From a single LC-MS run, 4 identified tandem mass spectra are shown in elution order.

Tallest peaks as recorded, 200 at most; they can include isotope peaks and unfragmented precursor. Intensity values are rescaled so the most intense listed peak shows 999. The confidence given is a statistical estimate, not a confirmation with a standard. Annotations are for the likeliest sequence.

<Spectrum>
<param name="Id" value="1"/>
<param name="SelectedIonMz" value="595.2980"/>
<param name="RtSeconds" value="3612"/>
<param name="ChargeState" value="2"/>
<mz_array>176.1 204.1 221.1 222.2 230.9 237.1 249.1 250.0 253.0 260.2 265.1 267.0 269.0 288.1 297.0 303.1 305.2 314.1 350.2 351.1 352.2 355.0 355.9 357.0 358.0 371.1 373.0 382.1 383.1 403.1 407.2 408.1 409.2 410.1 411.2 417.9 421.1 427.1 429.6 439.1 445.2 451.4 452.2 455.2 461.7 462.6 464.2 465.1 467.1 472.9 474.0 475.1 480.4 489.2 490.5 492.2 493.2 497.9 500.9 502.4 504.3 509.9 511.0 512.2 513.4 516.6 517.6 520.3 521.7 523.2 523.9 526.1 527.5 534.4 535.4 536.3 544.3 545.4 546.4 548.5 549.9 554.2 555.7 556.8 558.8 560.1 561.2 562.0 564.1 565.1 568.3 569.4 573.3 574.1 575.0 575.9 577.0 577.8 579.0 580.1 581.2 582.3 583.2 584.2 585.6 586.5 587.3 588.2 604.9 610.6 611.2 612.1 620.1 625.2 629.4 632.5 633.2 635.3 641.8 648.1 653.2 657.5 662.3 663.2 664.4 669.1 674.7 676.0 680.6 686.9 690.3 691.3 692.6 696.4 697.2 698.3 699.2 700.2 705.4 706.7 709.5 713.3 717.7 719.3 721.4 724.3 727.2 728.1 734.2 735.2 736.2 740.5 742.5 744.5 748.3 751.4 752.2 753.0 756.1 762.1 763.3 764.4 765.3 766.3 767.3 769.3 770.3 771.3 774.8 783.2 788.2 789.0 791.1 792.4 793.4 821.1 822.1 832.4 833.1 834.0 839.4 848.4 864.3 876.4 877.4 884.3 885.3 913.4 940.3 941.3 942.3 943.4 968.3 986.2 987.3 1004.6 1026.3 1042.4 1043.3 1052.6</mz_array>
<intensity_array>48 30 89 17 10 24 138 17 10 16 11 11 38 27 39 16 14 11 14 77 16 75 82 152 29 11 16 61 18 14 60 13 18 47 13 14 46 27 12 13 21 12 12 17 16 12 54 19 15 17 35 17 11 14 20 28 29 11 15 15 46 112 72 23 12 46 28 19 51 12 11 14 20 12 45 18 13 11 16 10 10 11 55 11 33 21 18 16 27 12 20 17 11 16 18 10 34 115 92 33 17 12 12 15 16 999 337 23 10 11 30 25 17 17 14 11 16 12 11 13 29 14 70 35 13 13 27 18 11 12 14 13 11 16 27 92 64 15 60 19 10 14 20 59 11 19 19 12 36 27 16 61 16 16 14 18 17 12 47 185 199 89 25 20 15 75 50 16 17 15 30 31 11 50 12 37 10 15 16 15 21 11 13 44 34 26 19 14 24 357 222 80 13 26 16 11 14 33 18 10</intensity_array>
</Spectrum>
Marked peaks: 586.5 precursor-H2O++, 941.3 y9, 942.3 y9 isotope, 249.1 b2, 698.3 y6, 221.1 a2, 351.1 y3, 769.3 y7, 464.2 y4, 421.1 b4, 474.0 b5-H2O, 1042.4 y10, 611.2 y5, 204.1 y2, 492.2 b5, 288.1 b3-H2O, 884.3 y8, 839.4 b8, 465.1 y4 isotope, 352.2 y3 isotope
Candidate: FTGDASFLFGK
Probability correct: 99%
Mods: none | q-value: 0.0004 | Measured neutral mass: 1188.581 Da

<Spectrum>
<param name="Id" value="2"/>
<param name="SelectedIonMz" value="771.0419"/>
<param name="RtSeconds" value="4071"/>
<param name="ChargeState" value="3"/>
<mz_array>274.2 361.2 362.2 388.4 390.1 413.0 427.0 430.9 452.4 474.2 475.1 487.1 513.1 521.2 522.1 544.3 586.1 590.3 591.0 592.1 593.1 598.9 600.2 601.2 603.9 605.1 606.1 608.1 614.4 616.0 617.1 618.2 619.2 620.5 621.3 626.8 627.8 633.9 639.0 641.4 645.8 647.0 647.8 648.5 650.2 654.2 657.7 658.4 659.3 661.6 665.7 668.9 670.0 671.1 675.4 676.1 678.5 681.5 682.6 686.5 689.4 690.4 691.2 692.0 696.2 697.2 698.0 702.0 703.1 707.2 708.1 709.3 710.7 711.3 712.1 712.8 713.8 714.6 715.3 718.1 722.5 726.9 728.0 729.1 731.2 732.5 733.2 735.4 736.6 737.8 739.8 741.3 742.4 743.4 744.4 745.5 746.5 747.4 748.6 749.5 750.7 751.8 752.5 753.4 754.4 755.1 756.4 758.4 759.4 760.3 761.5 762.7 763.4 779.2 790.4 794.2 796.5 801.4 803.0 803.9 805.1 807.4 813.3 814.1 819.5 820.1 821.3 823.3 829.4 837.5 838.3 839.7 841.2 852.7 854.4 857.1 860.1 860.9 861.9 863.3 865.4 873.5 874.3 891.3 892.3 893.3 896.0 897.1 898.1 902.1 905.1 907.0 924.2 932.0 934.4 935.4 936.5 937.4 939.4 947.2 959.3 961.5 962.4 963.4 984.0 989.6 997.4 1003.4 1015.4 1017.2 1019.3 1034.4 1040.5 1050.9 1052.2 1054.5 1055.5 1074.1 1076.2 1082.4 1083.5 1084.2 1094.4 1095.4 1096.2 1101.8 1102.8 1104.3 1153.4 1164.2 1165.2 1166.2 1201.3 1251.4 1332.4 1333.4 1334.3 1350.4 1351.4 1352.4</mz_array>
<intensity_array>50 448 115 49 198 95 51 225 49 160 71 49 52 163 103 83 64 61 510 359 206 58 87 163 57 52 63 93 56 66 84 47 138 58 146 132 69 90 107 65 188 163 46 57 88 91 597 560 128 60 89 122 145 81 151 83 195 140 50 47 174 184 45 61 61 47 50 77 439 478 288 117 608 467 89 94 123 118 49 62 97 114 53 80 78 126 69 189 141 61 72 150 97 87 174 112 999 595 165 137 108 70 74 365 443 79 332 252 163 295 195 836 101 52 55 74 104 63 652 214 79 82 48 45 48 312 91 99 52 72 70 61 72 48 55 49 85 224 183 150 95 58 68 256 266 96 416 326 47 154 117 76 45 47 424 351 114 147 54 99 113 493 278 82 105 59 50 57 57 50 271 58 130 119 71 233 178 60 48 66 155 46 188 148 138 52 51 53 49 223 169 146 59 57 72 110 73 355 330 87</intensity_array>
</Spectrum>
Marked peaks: 746.5 b14++, 803.0 b15++, 710.7 b13++, 961.5 b18++, 707.2 y7, 703.1 y14++, 896.0 b17++, 820.1 y8, 708.1 y7 isotope, 891.3 y9, 1054.5 b20++, 390.1 y4, 521.2 y5, 675.4 b12++, 1333.4 y13, 413.0 b4, 821.3 y8 isotope, 1334.3 y13 isotope
Candidate: LADLVEEHAEELAALDAMDAGK
Probability correct: 99%
Mods: none | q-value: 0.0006 | Measured neutral mass: 2310.104 Da

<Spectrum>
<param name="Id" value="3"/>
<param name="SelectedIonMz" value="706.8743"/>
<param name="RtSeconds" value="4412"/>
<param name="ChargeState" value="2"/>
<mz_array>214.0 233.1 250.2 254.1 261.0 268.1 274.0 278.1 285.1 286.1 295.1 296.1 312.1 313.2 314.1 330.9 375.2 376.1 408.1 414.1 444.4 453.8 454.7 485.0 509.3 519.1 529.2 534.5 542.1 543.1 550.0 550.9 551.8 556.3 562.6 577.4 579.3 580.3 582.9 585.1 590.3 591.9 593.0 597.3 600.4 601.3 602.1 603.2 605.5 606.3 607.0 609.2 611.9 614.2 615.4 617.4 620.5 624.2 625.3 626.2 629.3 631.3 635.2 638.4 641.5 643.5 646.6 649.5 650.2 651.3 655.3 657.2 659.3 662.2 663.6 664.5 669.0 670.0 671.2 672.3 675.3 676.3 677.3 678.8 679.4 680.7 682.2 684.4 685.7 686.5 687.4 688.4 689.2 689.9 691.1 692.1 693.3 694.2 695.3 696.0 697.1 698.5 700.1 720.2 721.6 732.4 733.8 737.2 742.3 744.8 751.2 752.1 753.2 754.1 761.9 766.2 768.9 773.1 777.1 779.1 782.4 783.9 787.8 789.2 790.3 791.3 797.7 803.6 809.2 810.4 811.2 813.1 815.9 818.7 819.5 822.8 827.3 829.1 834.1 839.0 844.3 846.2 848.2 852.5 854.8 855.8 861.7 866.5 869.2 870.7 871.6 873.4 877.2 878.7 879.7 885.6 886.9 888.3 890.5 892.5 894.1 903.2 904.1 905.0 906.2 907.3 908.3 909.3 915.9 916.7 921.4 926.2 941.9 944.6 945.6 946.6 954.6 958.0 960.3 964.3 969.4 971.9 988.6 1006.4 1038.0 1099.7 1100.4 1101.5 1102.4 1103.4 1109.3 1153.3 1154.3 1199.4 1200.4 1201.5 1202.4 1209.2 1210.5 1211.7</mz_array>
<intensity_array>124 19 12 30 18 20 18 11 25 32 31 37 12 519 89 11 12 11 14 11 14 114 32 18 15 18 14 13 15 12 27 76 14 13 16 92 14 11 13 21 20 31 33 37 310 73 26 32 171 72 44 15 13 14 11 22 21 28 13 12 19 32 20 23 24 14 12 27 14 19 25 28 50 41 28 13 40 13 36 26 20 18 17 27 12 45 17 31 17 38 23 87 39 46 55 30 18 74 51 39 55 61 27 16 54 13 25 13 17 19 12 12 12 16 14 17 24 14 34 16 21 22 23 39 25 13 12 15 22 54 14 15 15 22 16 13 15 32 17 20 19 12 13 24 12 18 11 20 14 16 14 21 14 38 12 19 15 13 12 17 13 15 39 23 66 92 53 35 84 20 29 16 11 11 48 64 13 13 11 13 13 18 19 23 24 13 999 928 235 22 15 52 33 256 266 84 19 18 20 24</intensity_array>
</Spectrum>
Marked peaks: 1100.4 y9, 313.2 b3, 600.4 y10++, 1199.4 y10, 214.0 b2, 810.4 b7, 296.1 b3-NH3, 603.2 y5, 295.1 b3-H2O, 921.4 b8-H2O, 624.2 b6, 285.1 a3, 811.2 b7 isotope, 625.3 b6 isotope
Candidate: NVVPDVWEVLDK
Probability correct: 95%
Mods: none | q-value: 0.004 | Measured neutral mass: 1411.734 Da

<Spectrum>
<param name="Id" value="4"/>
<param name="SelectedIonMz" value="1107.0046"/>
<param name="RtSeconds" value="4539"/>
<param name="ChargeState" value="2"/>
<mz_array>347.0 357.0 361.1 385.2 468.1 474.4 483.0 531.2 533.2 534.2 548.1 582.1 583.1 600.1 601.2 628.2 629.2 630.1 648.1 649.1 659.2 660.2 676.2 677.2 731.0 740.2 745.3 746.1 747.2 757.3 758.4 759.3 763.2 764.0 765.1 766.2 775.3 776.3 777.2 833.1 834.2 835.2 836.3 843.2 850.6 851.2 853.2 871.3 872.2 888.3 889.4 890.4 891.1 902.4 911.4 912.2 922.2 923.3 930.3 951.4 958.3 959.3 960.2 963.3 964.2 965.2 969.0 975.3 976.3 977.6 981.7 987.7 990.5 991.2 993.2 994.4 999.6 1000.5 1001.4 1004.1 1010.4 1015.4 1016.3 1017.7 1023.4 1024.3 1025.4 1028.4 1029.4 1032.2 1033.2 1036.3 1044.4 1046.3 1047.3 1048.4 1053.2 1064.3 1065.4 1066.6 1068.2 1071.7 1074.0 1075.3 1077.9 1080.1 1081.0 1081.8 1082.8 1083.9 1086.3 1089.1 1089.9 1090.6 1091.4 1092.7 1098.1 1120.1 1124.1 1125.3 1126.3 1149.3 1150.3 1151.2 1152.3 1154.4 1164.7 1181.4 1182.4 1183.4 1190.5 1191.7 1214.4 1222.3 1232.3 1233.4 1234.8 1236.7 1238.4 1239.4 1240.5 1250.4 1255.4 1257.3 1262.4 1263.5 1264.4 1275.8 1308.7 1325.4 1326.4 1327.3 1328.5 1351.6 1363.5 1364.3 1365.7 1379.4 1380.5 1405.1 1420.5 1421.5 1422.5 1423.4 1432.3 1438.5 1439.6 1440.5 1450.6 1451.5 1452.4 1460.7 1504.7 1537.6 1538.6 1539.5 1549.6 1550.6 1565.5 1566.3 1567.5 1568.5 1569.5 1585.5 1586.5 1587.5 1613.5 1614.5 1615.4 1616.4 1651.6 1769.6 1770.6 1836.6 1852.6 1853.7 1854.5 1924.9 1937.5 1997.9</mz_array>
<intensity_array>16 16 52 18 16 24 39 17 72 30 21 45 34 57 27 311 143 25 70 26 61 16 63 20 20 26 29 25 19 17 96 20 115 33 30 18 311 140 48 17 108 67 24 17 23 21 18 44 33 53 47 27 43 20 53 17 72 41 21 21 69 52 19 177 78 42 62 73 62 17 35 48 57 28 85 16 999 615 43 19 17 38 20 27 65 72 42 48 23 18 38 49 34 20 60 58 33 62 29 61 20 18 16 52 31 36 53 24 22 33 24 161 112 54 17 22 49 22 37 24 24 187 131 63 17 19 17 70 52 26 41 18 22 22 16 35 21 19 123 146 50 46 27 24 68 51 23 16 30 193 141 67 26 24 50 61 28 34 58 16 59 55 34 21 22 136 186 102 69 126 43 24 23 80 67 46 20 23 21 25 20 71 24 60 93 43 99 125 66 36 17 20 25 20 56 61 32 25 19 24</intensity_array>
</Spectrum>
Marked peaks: 999.6 y17++, 1149.3 y9, 963.3 y8, 1150.3 y9 isotope, 763.2 y6 or b7, 834.2 y7, 1613.5 y13, 1537.6 a14, 964.2 y8 isotope, 533.2 y4, 648.1 y5, 1262.4 y10, 835.2 y7 isotope, 1064.3 b10, 1047.3 b10-NH3, 600.1 b6, 1263.5 y10 isotope, 1363.5 y11, 1250.4 b11, 582.1 b6-H2O, 483.0 b5-H2O, 1233.4 b11-NH3, 1379.4 b12, 534.2 y4 isotope, 1065.4 b10 isotope, 601.2 b6 isotope, 649.1 y5 isotope, 1566.3 b14 isotope, 1770.6 y15 isotope, 951.4 b9, 1565.5 b14, 1769.6 y15, 347.0 y3
Candidate: SQPMGVYSTLWEADDWATR
Probability correct: 99%
Mods: none | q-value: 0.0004 | Measured neutral mass: 2211.995 Da

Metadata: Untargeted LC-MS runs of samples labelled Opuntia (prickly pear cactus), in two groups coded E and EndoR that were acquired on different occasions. enzyme=trypsin. How were the ions fragmented? By CID. Expect fragment mass errors of up to 0.5 m/z.